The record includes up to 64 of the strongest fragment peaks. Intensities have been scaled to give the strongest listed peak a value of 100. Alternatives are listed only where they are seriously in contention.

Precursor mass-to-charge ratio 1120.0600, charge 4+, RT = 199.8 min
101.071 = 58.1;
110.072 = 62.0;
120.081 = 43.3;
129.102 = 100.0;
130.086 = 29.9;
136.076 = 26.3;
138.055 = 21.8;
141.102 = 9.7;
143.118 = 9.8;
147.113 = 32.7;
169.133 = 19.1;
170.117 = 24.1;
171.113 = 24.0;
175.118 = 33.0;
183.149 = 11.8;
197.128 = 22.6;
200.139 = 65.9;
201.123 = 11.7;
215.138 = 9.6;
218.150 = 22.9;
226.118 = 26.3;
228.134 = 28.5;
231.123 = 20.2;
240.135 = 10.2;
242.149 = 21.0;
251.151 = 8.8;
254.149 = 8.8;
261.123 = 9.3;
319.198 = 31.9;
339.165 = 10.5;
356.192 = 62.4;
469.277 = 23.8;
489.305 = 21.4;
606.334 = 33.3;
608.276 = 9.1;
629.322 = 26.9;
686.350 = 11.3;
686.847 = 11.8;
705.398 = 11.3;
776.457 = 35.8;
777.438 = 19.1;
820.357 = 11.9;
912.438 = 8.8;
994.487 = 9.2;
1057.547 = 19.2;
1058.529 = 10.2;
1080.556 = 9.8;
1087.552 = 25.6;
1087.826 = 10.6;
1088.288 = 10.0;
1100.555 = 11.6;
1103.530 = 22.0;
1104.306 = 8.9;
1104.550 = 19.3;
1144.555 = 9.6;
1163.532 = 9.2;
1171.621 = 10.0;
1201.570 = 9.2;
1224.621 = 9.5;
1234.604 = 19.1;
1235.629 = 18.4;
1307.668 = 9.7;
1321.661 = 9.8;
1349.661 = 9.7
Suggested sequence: NLQLFMENKDPRDDLFDRLTTTSLNKHLQELM(+15.99)DGLTAK
Reliability: possible
Other candidates: NLQLFM(+15.99)ENKDPRDDLFDRLTTTSLNKHLQELMDGLTAK - unlikely
Too few site-determining ions to place the modification firmly.
Observed mass: 4476.211 Da
Labelled peaks, assuming the first:
mz,ion
147.11,y1
218.15,y2
319.20,y3
489.31,y5
686.35,y12(2+)
228.13,b2
356.19,b3
469.28,b4
129.10,y1-H2O
130.09,y1-NH3
201.12,y2-NH3
1057.55,y10-CH4SO
1103.53,y10-H2O
339.17,b3-NH3
1100.56,b9-H2O
200.14,a2
101.07,Imm-Q
110.07,Imm-H
120.08,Imm-F
686.85,y12(2+) iso1

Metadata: Derived from Homo sapiens. Sample conditions: material: peripheral blood mononuclear cells; treatment: inflammatory stimulation; extract: nuclear proteins; method: Q Exactive LC-MS/MS. Enzyme used for proteolysis: trypsin. Method used for fragmentation: HCD.